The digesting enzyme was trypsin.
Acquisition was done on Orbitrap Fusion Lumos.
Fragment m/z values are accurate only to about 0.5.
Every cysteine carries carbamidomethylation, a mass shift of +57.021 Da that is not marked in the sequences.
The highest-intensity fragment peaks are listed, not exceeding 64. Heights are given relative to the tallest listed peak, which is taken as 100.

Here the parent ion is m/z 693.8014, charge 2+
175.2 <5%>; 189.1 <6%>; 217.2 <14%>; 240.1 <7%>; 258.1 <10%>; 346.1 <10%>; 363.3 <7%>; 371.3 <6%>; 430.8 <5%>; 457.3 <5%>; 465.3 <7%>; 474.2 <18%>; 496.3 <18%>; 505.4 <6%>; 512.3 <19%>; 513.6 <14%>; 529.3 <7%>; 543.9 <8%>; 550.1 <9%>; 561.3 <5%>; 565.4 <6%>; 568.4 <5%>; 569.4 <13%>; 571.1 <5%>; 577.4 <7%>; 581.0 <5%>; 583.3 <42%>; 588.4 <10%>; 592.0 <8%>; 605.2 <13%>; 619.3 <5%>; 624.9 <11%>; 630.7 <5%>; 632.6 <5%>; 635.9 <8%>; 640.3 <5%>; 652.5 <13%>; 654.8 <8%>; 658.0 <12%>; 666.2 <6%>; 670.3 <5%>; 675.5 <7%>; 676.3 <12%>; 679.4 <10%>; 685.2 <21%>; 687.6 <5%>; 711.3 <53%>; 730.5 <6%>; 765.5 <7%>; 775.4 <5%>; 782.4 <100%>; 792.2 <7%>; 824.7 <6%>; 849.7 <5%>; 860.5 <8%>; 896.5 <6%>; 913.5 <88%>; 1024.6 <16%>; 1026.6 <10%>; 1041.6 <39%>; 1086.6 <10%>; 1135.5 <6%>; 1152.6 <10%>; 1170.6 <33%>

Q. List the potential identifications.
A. SEEQMAQSGTYR
Confidence: 0.99

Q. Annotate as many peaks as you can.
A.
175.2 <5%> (y1); 189.1 <6%> (a2); 217.2 <14%> (b2); 240.1 <7%> (?); 258.1 <10%> (?); 346.1 <10%> (b3); 363.3 <7%> (?); 371.3 <6%> (?); 430.8 <5%> (?); 457.3 <5%> (?); 465.3 <7%> (?); 474.2 <18%> (b4); 496.3 <18%> (y4); 505.4 <6%> (?); 512.3 <19%> (y9-H2O++); 513.6 <14%> (?); 529.3 <7%> (?); 543.9 <8%> (?); 550.1 <9%> (?); 561.3 <5%> (?); 565.4 <6%> (y5-H2O); 568.4 <5%> (?); 569.4 <13%> (?); 571.1 <5%> (?); 577.4 <7%> (?); 581.0 <5%> (?); 583.3 <42%> (y5); 588.4 <10%> (?); 592.0 <8%> (?); 605.2 <13%> (b5); 619.3 <5%> (?); 624.9 <11%> (?); 630.7 <5%> (?); 632.6 <5%> (?); 635.9 <8%> (?); 640.3 <5%> (?); 652.5 <13%> (?); 654.8 <8%> (?); 658.0 <12%> (?); 666.2 <6%> (?); 670.3 <5%> (?); 675.5 <7%> (?); 676.3 <12%> (b6); 679.4 <10%> (?); 685.2 <21%> (p-H2O++); 687.6 <5%> (?); 711.3 <53%> (y6); 730.5 <6%> (?); 765.5 <7%> (y7-NH3); 775.4 <5%> (?); 782.4 <100%> (y7); 792.2 <7%> (?); 824.7 <6%> (?); 849.7 <5%> (?); 860.5 <8%> (?); 896.5 <6%> (y8-NH3); 913.5 <88%> (y8); 1024.6 <16%> (?); 1026.6 <10%> (?); 1041.6 <39%> (y9); 1086.6 <10%> (?); 1135.5 <6%> (?); 1152.6 <10%> (y10-H2O); 1170.6 <33%> (y10)

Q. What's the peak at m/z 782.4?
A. m/z: 782.4 | Ion: y7 | Description: the last 7 residues (AQSGTYR), charge 1+

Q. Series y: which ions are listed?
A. y1, y4, y5, y6, y7, y8, y9 and y10.

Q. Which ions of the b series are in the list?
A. b2, b3, b4, b5 and b6.

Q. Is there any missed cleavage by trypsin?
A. Zero.